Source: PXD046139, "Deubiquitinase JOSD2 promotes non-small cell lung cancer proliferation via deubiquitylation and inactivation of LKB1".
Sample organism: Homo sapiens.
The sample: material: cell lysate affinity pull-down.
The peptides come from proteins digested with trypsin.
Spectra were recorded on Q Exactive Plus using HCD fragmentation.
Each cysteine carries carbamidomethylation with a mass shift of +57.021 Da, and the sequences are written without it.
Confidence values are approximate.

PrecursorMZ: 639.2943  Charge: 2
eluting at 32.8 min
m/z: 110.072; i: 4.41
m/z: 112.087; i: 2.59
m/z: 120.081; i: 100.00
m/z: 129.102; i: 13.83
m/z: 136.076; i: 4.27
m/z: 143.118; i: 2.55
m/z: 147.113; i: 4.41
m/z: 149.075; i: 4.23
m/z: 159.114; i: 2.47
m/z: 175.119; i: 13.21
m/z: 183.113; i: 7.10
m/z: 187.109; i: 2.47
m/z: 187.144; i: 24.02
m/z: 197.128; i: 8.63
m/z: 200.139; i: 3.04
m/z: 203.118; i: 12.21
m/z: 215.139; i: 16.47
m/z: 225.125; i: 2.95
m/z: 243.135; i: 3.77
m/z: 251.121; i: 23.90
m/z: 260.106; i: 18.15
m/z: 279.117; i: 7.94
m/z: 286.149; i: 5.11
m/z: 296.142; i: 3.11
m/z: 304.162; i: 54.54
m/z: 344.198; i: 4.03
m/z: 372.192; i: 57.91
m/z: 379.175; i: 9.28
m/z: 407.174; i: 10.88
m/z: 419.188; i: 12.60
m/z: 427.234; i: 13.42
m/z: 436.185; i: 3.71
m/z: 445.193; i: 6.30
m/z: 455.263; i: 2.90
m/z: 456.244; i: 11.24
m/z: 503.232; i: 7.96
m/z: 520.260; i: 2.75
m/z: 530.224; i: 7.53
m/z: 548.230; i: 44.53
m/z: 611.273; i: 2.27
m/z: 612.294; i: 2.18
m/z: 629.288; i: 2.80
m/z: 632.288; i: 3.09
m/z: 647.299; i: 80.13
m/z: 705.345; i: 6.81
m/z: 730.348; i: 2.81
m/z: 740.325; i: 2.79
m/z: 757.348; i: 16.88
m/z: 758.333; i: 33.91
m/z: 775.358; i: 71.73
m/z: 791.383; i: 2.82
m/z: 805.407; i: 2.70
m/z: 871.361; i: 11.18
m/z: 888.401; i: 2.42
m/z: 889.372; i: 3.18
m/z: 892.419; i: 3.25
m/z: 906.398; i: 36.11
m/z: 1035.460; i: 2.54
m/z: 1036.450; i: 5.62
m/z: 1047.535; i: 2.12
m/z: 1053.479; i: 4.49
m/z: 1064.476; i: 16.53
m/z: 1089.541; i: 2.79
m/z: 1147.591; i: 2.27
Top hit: (pyro)-EIFMQVEDER [0.75] / something unlisted [0.25]
Fragment annotation:
112.087 → immonium R-NH3
120.081 → immonium F
175.119 → y1
197.128 → a2
225.125 → b2
251.121 → internal FM-CO
260.106 → internal MQ
279.117 → internal FM
286.149 → y2-H2O
304.162 → y2
344.198 → a3
372.192 → b3
379.175 → y6-H2O++
407.174 → internal FMQ
419.188 → y3
445.193 → y7-NH3++
503.232 → b4
520.260 → internal IFMQ
530.224 → y4-H2O
548.230 → y4
629.288 → y5-H2O
647.299 → y5
757.348 → y6-H2O
758.333 → y6-NH3
775.358 → y6
889.372 → y7-NH3
906.398 → y7
1035.460 → y8-H2O
1036.450 → y8-NH3